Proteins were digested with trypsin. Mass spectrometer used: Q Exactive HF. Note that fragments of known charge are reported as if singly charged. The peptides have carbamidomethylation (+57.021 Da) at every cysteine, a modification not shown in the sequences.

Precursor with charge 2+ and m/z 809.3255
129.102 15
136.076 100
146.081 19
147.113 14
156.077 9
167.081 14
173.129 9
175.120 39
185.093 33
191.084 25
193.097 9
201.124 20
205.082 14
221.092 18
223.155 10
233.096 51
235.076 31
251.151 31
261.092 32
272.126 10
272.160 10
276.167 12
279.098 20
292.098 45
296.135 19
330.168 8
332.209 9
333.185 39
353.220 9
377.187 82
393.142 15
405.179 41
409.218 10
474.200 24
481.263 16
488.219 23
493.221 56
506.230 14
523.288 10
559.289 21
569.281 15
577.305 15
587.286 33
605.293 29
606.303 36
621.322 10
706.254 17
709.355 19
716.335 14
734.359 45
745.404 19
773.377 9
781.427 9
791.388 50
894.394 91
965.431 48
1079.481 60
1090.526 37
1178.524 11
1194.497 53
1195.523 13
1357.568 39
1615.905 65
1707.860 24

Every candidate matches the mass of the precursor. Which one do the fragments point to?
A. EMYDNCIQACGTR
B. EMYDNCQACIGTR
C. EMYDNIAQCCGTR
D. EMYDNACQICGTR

D = EMYDNACQICGTR. Matched fragment ions of the b and y series: 9 for A, 9 for B, 9 for C and 12 for D.

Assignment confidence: very strong
Annotated peaks: 136.076: Imm-Y, 175.120: y1, 233.096: a2, 261.092: b2, 276.167: y2, 279.098: internal YD, 333.185: y3, 393.142: internal YDN, 493.221: y4, 606.303: y5, 706.254: b6-18, 734.359: y6, 894.394: y7, 965.431: y8, 1079.481: y9, 1194.497: y10, 1357.568: y11